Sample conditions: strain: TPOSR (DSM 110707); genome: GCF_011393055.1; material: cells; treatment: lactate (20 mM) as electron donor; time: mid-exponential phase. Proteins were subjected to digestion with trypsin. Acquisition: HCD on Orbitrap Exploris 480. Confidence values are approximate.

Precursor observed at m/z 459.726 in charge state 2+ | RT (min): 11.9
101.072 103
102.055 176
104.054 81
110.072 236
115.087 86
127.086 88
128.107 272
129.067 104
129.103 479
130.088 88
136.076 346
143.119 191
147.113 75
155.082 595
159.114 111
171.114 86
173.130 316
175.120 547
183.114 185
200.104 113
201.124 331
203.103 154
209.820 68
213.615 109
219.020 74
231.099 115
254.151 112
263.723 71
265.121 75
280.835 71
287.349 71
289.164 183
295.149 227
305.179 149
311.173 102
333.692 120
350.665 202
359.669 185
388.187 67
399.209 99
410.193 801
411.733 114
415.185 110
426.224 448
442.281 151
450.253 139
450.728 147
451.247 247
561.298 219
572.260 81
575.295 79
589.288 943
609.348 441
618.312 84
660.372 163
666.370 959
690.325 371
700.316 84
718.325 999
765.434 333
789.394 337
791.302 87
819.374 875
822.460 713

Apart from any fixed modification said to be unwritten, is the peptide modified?
No.

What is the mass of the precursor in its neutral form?
Neutral mass = 2 × (m/z − 1.00728) = 917.437 Da.

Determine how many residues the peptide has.
The peptide has 7 residues.

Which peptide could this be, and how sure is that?
VTEYHNR [0.99]

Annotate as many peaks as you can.
- Imm-E, 102.06
- Imm-H, 110.07
- Imm-Y, 136.08
- a2, 173.13
- y1, 175.12
- b2-18, 183.11
- b2, 201.12
- int. TE-28, 203.10
- int. TE, 231.10
- y2, 289.16
- y4(2+), 295.15
- y5-18(2+), 350.67
- y5(2+), 359.67
- y6(2+), 410.19
- y3, 426.22
- y4-17, 572.26
- y4, 589.29
- y5-18, 700.32
- y5, 718.33
- y6, 819.37

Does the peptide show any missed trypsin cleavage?
None were missed.

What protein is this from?
TIGR00255 family protein (SAMN02745219_00478, A0A1M6BQM2, Desulfofundulus thermosubterraneus), residues 181 to 187.

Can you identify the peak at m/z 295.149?
The ion y4(2+) accounts for m/z 295.149: the last 4 residues (YHNR), charge 2+.